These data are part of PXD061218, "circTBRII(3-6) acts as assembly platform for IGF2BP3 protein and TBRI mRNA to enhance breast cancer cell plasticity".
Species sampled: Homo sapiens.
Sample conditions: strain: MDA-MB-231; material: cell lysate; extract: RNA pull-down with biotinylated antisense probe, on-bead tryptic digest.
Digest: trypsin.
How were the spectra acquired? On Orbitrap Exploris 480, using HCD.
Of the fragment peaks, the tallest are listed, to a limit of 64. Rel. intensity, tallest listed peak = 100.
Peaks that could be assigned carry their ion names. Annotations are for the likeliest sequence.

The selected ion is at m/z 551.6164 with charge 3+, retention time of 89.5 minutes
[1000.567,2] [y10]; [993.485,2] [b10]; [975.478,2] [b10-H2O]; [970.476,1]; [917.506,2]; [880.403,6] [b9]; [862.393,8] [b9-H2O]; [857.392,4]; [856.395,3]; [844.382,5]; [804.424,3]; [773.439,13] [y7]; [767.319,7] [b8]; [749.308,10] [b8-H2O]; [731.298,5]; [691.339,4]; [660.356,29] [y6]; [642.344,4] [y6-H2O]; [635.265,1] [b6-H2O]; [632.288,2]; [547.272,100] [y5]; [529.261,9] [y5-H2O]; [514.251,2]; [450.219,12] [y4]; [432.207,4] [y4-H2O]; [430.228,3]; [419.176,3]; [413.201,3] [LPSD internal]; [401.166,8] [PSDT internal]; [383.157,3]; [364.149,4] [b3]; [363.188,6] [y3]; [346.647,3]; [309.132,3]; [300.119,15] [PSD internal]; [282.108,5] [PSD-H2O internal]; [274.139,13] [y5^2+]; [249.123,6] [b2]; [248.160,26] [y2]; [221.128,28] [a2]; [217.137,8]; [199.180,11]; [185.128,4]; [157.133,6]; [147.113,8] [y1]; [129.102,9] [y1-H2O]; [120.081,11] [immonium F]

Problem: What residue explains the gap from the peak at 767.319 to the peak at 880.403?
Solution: Gap 113.084: leucine or isoleucine (L/I), residue mass 113.084.

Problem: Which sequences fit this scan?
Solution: {"TFN(+0.98)TSTGGLLLPSDTK": "confident"}

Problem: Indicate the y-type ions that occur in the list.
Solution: y1, y2, y3, y4, y5, y6, y7 and y10.

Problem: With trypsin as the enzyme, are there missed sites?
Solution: Count: 0.

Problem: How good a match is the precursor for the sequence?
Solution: Error in ppm: -1.9 (calculated m/z 551.6174).

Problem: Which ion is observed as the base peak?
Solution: That peak, m/z 547.272, is y5: the last 5 residues (PSDTK), charge 1+.